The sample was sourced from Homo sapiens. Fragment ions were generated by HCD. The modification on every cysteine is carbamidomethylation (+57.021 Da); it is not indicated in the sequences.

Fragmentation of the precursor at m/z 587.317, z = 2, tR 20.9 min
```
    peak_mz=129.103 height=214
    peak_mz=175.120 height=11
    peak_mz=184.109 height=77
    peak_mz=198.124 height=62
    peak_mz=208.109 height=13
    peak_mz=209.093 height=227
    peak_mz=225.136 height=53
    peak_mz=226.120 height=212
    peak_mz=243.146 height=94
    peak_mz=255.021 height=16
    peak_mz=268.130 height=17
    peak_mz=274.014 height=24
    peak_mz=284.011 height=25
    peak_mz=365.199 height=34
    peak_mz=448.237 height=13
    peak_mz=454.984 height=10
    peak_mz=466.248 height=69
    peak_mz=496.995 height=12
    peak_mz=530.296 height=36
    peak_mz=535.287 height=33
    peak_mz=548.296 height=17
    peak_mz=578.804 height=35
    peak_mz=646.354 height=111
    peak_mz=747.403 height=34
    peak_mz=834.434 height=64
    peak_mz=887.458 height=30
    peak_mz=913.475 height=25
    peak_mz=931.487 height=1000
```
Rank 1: NKPSTPTTATR (0.99)
Modified residues: none
Theoretical neutral mass: 1172.6149 Da
Share of listed intensity explained: 69%
Bond coverage: 6 of 10
Source protein: Spastin (SPAST, Q9UBP0)
Taxon: Homo sapiens
Observed mass: 1172.619 Da
Explained peaks: y1+ at 175.120; b2-H2O+ at 225.136; b2-NH3+ at 226.120; b2+ at 243.146; y7-H2O++ at 365.199; y9++ at 466.248; y10++ at 530.296; prec-NH3++ at 578.804; y6+ at 646.354; y7+ at 747.403; y8+ at 834.434; y9-H2O+ at 913.475; y9+ at 931.487